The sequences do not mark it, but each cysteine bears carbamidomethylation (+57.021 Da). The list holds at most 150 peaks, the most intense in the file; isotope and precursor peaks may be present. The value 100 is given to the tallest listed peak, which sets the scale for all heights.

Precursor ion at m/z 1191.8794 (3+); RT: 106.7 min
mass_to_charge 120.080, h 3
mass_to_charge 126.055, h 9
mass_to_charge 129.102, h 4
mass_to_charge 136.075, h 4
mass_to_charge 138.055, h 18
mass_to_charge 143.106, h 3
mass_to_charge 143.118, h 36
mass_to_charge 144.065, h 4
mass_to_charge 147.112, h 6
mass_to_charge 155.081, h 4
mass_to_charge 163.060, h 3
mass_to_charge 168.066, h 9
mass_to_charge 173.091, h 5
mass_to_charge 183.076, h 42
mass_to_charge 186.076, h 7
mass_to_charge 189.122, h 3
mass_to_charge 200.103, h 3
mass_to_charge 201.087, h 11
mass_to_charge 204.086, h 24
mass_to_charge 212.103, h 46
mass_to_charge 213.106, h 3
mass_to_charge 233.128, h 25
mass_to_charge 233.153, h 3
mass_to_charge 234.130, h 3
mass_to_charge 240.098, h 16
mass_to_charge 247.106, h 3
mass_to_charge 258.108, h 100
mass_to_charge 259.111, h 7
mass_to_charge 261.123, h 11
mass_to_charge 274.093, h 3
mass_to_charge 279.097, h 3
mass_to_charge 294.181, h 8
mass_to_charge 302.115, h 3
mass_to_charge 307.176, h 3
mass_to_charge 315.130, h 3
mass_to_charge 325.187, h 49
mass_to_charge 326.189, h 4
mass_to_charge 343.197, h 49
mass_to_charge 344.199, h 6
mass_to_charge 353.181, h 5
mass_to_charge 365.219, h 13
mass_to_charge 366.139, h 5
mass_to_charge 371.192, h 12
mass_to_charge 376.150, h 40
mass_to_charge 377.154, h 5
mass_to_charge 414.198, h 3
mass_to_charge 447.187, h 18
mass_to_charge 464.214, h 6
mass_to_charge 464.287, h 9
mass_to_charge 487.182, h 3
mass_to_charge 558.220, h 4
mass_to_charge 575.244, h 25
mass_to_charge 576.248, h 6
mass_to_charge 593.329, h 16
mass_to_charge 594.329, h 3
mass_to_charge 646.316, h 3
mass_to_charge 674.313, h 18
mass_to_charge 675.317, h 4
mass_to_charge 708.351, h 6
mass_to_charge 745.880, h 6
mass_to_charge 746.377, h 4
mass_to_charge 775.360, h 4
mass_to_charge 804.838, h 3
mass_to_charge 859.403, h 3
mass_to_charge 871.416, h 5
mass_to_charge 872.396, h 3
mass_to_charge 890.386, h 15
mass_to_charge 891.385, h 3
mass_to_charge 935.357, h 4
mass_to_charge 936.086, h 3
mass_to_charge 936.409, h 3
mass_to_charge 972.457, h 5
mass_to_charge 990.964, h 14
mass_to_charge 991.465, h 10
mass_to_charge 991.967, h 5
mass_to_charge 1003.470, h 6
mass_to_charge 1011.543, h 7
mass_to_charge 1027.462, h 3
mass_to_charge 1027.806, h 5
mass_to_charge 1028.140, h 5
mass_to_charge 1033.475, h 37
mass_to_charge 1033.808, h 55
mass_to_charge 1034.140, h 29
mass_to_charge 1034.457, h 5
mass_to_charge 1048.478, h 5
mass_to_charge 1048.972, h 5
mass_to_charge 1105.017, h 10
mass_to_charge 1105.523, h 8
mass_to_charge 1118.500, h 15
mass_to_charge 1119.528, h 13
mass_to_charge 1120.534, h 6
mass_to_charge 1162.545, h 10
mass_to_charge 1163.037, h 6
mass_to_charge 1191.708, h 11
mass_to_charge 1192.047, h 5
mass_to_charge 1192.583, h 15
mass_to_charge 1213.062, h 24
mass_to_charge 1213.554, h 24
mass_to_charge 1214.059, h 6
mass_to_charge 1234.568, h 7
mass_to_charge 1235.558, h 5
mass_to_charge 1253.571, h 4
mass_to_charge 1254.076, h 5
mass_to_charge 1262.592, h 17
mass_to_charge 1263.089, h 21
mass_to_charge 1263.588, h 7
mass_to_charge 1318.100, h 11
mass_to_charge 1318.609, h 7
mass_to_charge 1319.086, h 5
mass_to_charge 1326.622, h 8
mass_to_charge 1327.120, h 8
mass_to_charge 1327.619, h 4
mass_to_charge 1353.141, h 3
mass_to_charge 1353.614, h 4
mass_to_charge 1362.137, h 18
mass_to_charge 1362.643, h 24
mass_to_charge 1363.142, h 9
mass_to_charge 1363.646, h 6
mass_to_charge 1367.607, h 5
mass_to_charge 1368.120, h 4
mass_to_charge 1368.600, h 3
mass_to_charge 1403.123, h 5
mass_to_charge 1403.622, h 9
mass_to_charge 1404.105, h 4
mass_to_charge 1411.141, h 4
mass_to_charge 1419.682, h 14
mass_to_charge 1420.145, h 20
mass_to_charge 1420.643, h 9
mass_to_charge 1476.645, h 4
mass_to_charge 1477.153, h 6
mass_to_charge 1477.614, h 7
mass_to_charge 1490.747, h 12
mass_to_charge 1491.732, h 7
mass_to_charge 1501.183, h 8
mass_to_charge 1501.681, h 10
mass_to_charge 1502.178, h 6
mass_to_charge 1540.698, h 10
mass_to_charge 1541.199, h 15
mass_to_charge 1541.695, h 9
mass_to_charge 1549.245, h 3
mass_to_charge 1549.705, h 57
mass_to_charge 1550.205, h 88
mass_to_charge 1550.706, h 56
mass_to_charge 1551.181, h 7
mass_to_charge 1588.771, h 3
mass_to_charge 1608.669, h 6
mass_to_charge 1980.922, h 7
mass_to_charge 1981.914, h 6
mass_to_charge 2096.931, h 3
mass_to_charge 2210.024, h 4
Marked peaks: -
First choice: no peptide assigned
Observed mass: 3572.616 Da

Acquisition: The sample was sourced from Mus musculus. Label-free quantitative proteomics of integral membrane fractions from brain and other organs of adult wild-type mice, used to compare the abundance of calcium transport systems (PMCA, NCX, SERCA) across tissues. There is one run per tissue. The sample: genotype: wild type; material: intestine; extract: integral membrane fraction (carbonate-extracted); time: adult. Proteolysis: trypsin.